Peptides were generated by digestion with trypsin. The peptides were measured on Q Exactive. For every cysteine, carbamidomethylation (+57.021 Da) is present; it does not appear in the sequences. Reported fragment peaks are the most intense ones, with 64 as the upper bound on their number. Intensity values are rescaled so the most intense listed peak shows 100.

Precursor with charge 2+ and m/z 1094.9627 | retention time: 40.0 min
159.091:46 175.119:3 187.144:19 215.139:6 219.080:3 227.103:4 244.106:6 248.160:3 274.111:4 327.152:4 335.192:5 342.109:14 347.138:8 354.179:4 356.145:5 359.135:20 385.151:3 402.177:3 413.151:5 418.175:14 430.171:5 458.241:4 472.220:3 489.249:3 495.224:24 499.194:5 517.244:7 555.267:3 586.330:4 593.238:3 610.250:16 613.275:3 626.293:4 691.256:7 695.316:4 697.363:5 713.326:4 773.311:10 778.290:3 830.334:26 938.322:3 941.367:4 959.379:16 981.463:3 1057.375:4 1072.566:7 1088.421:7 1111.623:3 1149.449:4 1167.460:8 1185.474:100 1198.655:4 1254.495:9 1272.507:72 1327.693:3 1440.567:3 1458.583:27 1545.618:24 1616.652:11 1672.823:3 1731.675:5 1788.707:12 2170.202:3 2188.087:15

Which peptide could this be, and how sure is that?
TIWGDASWSPEEGYDCSTK (99%)

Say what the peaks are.
immonium W at 159.09, a2 at 187.14, b2 at 215.14, int. PE at 227.10, int. WG at 244.11, y2 at 248.16, y3 at 335.19, int. PEE at 356.15, int. WGD at 359.14, int. WGDA at 430.17, b4 at 458.24, int. IWGD at 472.22, y4 at 495.22, y10²⁺ at 593.24, y5 at 610.25, b6-H2O at 626.29, int. PEEGYD at 691.26, b7-H2O at 713.33, y6 at 773.31, y7 at 830.33, y8-H2O at 941.37, y8 at 959.38, y9 at 1088.42, y10-H2O at 1167.46, y10 at 1185.47, y11-H2O at 1254.50, y11 at 1272.51, y12-H2O at 1440.57, y12 at 1458.58, y13 at 1545.62, y14 at 1616.65, y15 at 1731.68, y16 at 1788.71